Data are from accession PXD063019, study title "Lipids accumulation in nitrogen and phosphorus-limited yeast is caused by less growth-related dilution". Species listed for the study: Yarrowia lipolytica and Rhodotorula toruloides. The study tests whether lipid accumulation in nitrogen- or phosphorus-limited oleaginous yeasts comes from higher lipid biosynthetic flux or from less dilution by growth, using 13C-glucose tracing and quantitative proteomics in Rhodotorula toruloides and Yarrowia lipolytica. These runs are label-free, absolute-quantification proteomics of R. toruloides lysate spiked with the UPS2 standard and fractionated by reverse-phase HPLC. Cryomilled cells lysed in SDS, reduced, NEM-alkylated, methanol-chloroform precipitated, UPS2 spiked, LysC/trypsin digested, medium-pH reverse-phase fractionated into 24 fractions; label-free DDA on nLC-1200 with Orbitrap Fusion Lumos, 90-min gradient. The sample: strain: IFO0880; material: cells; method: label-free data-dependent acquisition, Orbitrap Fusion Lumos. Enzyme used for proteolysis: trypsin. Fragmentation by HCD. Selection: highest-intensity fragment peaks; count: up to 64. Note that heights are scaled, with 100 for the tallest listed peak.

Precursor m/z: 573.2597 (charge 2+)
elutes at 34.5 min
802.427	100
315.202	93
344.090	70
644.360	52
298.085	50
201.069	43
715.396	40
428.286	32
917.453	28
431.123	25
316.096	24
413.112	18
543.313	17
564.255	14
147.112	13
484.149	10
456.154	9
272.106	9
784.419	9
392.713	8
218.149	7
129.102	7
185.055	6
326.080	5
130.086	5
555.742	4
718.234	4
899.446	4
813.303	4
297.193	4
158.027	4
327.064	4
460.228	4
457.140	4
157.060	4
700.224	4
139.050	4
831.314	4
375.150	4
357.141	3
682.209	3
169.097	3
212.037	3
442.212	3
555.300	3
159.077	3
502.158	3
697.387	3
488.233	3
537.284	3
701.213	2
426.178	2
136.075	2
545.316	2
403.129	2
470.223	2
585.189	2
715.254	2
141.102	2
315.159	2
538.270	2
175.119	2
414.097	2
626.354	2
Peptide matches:
- C[Nethylmaleimide]DSATDLPAK: high, 99%
Modifications: N-ethylmaleimide on C1; Monoisotopic mass: 1144.5070 Da; Precursor mass error: -1.9 ppm; Matched intensity: 82%; Protein match: Acetolactate synthase (FGENESH: predicted gene_7.528, A0A0K3CI38); Protein's organism: Rhodotorula toruloides; Precursor neutral mass: 1144.505 Da
Assigned peaks: 129.10 = y(1)-18, 130.09 = y(1)-17, 141.10 = PA-28 internal, 147.11 = y(1), 159.08 = SA internal, 169.10 = PA internal, 201.07 = a(1), 218.15 = y(2), 297.19 = y(3)-18, 315.20 = y(3), 316.10 = a(2), 326.08 = b(2)-18, 344.09 = b(2), 375.15 = DSAT internal, 392.71 = y(8)-18(2+), 403.13 = a(3), 413.11 = b(3)-18, 428.29 = y(4), 431.12 = b(3), 484.15 = b(4)-18, 502.16 = b(4), 543.31 = y(5), 564.26 = p-18(2+), 626.35 = y(6)-18, 644.36 = y(6), 697.39 = y(7)-18, 700.22 = b(6)-18, 715.40 = y(7), 718.23 = b(6), 784.42 = y(8)-18, 802.43 = y(8), 813.30 = b(7)-18, 831.31 = b(7), 899.45 = y(9)-18, 917.45 = y(9)